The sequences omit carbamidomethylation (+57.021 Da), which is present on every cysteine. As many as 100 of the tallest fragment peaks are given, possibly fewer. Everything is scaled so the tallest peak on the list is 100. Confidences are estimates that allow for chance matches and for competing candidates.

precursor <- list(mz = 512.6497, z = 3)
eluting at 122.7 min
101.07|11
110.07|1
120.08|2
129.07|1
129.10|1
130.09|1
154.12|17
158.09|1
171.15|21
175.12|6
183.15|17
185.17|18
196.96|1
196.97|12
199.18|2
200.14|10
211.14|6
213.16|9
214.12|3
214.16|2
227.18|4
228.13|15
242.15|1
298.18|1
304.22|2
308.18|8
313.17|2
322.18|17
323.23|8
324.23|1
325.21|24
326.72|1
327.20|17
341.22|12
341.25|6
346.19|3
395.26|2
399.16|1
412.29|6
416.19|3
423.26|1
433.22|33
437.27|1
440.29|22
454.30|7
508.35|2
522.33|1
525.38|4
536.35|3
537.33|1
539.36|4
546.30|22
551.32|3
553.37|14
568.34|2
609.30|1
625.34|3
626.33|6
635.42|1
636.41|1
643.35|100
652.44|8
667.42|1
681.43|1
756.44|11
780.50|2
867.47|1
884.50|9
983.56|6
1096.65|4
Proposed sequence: LVNILVQLPLSGNR, almost certain, 99%
Calculated mass: 1534.9195 Da
Precursor error: +5.0 ppm
Bonds covered: 11 of 13
Precursor neutral mass: 1534.927 Da
Assignments: immonium Q = 101.07, y1-NH3+ = 158.09, y1+ = 175.12, internal LP-CO = 183.15, a2+ = 185.17, internal IL-CO = 199.18, internal NI-CO = 200.14, internal LP = 211.14, b2+ = 213.16, internal VN = 214.12, internal IL = 227.18, internal NI = 228.13, internal QL = 242.15, internal PLS = 298.18, y6-H2O++ = 313.17, y6++ = 322.18, b3+ = 327.20, internal NIL = 341.22, y3+ = 346.19, a4+ = 412.29, y4-NH3+ = 416.19, b4-NH3+ = 423.26, y4+ = 433.22, b4+ = 440.29, internal ILVQ = 454.30, a5+ = 525.38, b5-NH3+ = 536.35, y5+ = 546.30, b5+ = 553.37, y6-H2O+ = 625.34, y6-NH3+ = 626.33, b6-NH3+ = 635.42, y6+ = 643.35, b6+ = 652.44, y7+ = 756.44, b7+ = 780.50, y8-NH3+ = 867.47, y8+ = 884.50, y9+ = 983.56, y10+ = 1096.65

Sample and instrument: Taxonomy: Homo sapiens. Sample details: strain: HEK293; material: cells; fraction: 14. Proteins were subjected to digestion with trypsin. Fragmented using HCD.